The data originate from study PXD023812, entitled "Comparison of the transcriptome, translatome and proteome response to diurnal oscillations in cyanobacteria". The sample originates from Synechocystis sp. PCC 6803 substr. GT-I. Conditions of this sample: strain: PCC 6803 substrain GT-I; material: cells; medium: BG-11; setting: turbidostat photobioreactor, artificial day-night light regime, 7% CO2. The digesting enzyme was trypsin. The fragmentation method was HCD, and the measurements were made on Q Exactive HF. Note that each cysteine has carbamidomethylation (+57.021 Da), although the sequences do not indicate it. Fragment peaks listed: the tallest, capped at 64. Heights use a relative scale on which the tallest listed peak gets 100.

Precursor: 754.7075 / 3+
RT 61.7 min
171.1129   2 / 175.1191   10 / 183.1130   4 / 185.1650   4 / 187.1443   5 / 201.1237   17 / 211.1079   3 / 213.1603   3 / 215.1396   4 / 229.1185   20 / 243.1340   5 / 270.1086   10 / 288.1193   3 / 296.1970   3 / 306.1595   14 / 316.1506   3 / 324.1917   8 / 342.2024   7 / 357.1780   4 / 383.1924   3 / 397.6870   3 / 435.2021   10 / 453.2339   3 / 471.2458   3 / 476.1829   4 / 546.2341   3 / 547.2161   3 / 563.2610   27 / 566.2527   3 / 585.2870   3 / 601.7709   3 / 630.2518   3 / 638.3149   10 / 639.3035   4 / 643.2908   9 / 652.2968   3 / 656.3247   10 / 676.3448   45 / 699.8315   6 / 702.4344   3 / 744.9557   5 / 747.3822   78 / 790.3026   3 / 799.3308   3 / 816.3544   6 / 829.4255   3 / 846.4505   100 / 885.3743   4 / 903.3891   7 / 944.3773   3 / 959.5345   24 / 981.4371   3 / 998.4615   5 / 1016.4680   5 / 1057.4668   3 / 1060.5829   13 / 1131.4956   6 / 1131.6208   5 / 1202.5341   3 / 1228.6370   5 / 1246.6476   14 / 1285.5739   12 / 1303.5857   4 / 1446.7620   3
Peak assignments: y1 +R 175.12 | y2 +M 306.16 | y3 +E 435.20 | y4 +Q 563.26 | y5 +I 676.34 | y6 +A 747.38 | y7 +V 846.45 | y8 +I 959.53 | y9 +T 1060.58 | y10 +A 1131.62 | y11 +D 1246.65 | y13 +SI 1446.76 | b2 +EV 229.12 | b3 +I 342.20 | b4 +E 471.25 | b5 +N 585.29 | b6 +A 656.32 | b7 +C 816.35 | b8 +S 903.39 | b9 +I 1016.47 | b10 +D 1131.50 | b11 +A 1202.53 | b12 +T 1303.59 | y4-NH3 546.23 | y7-NH3 829.43 | y11-H2O 1228.64 | b2-H2O 211.11 | b3-H2O 324.19 | b4-H2O 453.23 | b6-H2O 638.31 | b6-NH3 639.30 | b7-NH3 799.33 | b8-H2O 885.37 | b9-H2O 998.46 | b12-H2O 1285.57 | a2 201.12 | int. VA 171.11 | int. VI-CO 185.17 | int. TI-CO 187.14 | int. VI 213.16 | int. TI 215.14 | int. IE 243.13 | int. DAT-H2O 270.11 | int. DAT 288.12 | int. SID 316.15 | int. IEN 357.18 | int. CSID 476.18
Best hit: EVIENACSIDATIVAIQEMR [99%]
Mods: only the fixed ones; Intensity explained: 90%; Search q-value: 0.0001; Protein: Phycobiliprotein ApcE (apcE, Q55544); Position in protein: 184-203; Species: Synechocystis sp.; Measured neutral mass: 2261.101 Da